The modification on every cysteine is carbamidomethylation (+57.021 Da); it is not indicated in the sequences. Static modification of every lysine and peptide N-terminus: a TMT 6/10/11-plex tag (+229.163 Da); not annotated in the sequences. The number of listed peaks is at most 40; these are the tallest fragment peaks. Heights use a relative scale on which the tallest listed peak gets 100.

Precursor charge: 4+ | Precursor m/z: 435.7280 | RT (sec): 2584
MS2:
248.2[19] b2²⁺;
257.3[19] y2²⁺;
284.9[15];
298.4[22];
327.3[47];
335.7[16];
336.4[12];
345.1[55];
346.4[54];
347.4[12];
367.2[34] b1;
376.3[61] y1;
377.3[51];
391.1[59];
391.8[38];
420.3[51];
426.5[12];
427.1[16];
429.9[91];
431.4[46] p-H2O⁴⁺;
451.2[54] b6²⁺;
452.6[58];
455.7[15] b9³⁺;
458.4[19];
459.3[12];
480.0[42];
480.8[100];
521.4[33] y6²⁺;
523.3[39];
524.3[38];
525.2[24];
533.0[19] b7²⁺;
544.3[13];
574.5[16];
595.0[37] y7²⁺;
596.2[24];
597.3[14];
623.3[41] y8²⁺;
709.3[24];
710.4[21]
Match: HQGFSDYYHK (confidence 99%)
Matched intensity: 28%
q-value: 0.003
Neutral mass: 1738.883 Da
Order not fixed by the main ion series: S5-D6

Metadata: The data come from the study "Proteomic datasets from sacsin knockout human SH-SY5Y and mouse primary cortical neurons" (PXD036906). Source organism: Mus musculus. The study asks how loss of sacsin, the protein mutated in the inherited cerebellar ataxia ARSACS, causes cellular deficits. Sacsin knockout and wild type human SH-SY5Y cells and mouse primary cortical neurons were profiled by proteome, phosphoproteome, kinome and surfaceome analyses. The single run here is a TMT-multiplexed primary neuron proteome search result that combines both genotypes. Protein cleavage by trypsin. Fragmentation: CID. Fragment tolerance: 0.5 m/z.